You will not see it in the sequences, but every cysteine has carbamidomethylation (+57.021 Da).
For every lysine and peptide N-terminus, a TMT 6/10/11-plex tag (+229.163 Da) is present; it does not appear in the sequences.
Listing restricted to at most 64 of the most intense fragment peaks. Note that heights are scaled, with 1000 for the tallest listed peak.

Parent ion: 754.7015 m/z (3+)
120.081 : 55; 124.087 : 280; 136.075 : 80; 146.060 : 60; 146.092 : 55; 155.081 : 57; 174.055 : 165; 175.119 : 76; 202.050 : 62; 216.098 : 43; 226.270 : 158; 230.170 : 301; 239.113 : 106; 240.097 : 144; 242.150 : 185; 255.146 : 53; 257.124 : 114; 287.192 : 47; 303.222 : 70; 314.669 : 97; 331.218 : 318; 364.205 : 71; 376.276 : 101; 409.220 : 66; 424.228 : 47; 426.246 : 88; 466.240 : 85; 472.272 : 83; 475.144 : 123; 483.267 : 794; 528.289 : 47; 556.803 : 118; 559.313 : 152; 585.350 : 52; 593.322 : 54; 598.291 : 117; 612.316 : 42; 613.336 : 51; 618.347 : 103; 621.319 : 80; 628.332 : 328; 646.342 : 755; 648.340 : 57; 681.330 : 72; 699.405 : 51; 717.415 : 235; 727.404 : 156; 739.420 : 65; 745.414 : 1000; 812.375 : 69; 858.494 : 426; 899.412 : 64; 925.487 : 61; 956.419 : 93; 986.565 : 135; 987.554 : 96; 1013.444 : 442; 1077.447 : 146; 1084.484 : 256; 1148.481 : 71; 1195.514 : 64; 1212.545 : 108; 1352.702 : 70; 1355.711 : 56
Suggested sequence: TPMSVLQQAGGSM[+15.9949]MDGPGPR (tentative, 55%) or TPMSVLQQAGGSMM[+15.9949]DGPGPR (tentative, 40%)
Localization is not certain.
Source protein: Serine/arginine repetitive matrix protein 2 (SRRM2, Q9UQ35) | Protein positions: 2144-2163 | Species: Homo sapiens | Precursor neutral mass: 2261.083 Da
Explained peaks for the first candidate:
745.414  b5
483.267  y5
646.342  b4
1013.444  y11-CH4SO
858.494  b6
628.332  b4-H2O
331.218  b1
230.170  tag ion
1084.484  y12-CH4SO
717.415  a5
242.150  int LQ
727.404  b5-H2O
559.313  b3
1077.447  y11
986.565  b7
598.291  y6
257.124  int QQ
1212.545  y13-CH4SO
618.347  a4
956.419  y10-CH4SO
426.246  y4
466.240  y5-NH3
175.119  y1
1148.481  y12
303.222  a1
812.375  y8-CH4SO
409.220  y4-NH3
155.081  int GP
255.146  y2-NH3

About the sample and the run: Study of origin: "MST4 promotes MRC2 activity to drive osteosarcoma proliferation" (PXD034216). Source organism: Homo sapiens. The sample: strain: SaOS-2; material: osteosarcoma cells; tmt mix: MST4 overexpression and empty vector control, three replicates each. Digest: trypsin. Instrument used: Orbitrap Fusion. Fragmentation used: HCD.